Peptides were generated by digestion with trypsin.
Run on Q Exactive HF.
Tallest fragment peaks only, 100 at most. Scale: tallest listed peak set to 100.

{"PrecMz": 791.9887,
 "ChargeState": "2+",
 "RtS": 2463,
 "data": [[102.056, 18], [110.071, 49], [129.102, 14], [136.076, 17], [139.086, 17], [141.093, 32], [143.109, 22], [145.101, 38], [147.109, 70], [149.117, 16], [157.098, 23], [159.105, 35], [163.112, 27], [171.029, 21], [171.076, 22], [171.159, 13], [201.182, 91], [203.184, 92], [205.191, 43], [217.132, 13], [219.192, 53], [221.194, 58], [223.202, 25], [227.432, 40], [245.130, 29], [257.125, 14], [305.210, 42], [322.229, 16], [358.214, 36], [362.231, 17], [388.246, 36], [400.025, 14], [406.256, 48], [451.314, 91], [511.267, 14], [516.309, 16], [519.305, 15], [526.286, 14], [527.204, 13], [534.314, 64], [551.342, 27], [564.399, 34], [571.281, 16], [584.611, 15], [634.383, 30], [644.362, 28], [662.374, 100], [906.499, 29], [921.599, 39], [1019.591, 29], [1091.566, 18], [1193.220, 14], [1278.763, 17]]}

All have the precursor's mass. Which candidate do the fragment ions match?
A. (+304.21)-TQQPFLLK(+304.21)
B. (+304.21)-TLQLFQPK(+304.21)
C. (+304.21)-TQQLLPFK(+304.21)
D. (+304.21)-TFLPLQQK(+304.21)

A - (+304.21)-TQQPFLLK(+304.21). Match counts for b and y ions: 8 for A, 2 for B, 5 for C and 2 for D.

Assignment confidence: 99%
Peak annotations: [(305.210, "whole tag"), (406.256, "b1"), (451.314, "y1"), (516.309, "b2-H2O"), (534.314, "b2"), (564.399, "y2"), (634.383, "a3"), (644.362, "b3-H2O"), (662.374, "b3"), (906.499, "b5"), (921.599, "y5"), (1019.591, "b6")]